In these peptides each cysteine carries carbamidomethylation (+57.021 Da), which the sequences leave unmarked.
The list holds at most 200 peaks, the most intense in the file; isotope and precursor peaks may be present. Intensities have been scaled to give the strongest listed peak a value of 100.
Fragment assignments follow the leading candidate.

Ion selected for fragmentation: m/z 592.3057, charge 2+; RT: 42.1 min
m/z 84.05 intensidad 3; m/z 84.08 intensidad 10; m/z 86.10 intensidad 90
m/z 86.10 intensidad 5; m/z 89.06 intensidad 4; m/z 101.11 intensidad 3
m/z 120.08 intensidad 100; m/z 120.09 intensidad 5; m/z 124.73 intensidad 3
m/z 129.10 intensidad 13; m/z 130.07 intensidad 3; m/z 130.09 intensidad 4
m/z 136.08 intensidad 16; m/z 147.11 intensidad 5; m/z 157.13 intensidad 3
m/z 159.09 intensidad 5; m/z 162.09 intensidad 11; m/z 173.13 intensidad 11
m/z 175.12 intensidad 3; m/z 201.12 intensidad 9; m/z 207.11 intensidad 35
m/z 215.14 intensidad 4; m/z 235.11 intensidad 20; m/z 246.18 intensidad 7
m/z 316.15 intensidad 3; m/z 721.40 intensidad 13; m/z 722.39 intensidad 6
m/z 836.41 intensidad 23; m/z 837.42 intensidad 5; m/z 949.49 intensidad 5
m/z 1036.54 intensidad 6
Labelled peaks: 147.11 (y1), 246.18 (y2), 721.40 (y7), 836.41 (y8), 949.49 (y9), 1036.54 (y10), 235.11 (b2), 129.10 (y1-H2O), 130.09 (y1-NH3), 207.11 (a2), 173.13 (internal-SI-CO), 201.12 (internal-SI), 316.15 (internal-SID), 84.08 (imm(K-NH3)), 86.10 (imm(L/I)), 101.11 (imm(K)), 120.08 (imm(F)), 837.42 (y8 iso1)
Interpretation: FSIDSMTGVVK (0.99)
Modified residues: none
Molecular formula: C52H86N12O17S
Share of listed intensity explained: 84%
Bonds covered: 6 of 10
Species: Mus musculus
Residues the ladder does not order: S5-V9

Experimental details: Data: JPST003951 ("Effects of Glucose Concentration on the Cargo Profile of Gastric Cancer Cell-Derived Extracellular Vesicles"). Sampled organism(s): Mus musculus. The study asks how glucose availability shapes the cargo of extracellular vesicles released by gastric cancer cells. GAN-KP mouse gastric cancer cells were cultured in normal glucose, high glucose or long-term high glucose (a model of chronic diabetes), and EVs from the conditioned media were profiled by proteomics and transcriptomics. Recorded for this sample: strain: GAN-KP gastric cancer cells; material: extracellular vesicles from conditioned medium. The digest was prepared with trypsin. Run on Q Exactive.